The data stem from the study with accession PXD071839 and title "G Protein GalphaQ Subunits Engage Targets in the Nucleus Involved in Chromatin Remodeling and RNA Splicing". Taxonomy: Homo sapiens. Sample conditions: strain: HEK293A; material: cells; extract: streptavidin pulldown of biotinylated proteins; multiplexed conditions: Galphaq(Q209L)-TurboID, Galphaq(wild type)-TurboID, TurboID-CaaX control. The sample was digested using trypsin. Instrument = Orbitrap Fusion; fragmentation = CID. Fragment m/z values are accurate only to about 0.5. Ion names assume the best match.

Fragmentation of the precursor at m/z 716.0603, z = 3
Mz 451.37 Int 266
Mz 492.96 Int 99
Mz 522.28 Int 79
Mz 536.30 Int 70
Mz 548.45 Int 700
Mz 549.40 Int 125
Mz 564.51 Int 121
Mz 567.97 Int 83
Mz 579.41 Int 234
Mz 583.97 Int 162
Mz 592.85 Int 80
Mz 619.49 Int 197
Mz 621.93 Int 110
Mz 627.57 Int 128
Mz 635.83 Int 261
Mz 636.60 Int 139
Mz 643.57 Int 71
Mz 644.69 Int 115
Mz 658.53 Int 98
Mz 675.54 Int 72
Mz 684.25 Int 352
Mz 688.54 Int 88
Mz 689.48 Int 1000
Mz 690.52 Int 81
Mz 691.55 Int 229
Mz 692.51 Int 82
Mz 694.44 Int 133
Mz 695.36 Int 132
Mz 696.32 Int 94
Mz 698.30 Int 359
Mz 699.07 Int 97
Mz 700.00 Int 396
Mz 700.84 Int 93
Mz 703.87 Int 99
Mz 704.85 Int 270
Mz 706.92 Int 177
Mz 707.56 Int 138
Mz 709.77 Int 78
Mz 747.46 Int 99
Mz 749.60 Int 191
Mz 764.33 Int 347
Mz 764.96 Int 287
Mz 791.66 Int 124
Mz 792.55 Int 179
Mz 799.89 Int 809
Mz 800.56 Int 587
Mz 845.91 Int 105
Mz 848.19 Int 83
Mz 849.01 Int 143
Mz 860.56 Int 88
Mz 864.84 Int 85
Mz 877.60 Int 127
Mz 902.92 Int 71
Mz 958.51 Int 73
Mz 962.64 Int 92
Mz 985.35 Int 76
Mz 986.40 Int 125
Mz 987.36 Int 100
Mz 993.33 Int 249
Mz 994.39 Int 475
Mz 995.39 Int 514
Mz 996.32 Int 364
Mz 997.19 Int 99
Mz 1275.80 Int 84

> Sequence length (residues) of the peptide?
The peptide has 14 residues.

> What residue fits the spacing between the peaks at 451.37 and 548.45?
The match is proline (P): gap 97.08, residue mass 97.05.

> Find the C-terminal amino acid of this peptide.
Lysine (K)

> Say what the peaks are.
m/z 451.37: y(1) +K[TMTpro]
m/z 548.45: y(2) +P
m/z 619.49: y(3) +A
m/z 747.46: y(4) +Q
m/z 962.64: y(6) +SQ
m/z 492.96: b(6)^2
m/z 536.30: b(7)^2 +S
m/z 592.85: b(8)^2 +L
m/z 764.33: b(11)^2 +SQQ
m/z 799.89: b(12)^2 +A
m/z 583.97: b(8)-H2O^2
m/z 627.57: b(9)-H2O^2
m/z 691.55: b(10)-H2O^2
m/z 549.40: y(2) M+1

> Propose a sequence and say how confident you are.
[TMTpro]-GPEHMQSLSQQAPK[TMTpro]
Match probability: 99%

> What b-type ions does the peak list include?
b6, b7, b8, b11 and b12.

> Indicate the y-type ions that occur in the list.
y1, y2, y3, y4 and y6.

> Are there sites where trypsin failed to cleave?
There are none.